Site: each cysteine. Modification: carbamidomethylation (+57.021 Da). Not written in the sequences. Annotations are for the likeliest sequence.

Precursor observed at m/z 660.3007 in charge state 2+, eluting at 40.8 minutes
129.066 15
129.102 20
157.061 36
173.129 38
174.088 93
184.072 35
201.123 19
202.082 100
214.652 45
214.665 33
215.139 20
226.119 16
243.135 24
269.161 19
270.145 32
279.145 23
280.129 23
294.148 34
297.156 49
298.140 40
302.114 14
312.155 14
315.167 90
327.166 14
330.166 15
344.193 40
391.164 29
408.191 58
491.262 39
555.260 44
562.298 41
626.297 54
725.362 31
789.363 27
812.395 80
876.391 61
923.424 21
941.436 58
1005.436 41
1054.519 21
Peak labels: 294.148 [y2+ +M(ox)K] | 408.191 [y3+ +N] | 555.260 [y4+ +F] | 626.297 [y5+ +A] | 789.363 [y6+ +Y] | 876.391 [y7+ +S] | 1005.436 [y8+ +E] | 202.082 [b2+ +NS] | 315.167 [b3+ +L] | 129.102 [y1-H2O+] | 344.193 [y3-CH4SO+] | 391.164 [y3-NH3+] | 491.262 [y4-CH4SO+] | 562.298 [y5-CH4SO+] | 725.362 [y6-CH4SO+] | 812.395 [y7-CH4SO+] | 941.436 [y8-CH4SO+] | 1054.519 [y9-CH4SO+] | 184.072 [b2-H2O+] | 297.156 [b3-H2O+] | 298.140 [b3-NH3+] | 174.088 [a2+] | 173.129 [internal SL-CO] | 201.123 [internal SL] | 215.139 [internal LE-CO] | 243.135 [internal LE] | 312.155 [internal SLE-H2O] | 330.166 [internal SLE]
Top hit: NSLESYAFNM(ox)K (prob. 0.99)
PTMs: oxidation on M10
Formula: C57H86N14O20S
Precursor error: +0.4 ppm
Intensity explained: 81%
Bonds covered: 8 of 10
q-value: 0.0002
Neutral mass: 1318.587 Da

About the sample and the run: Protease used: trypsin. Fragmented using HCD.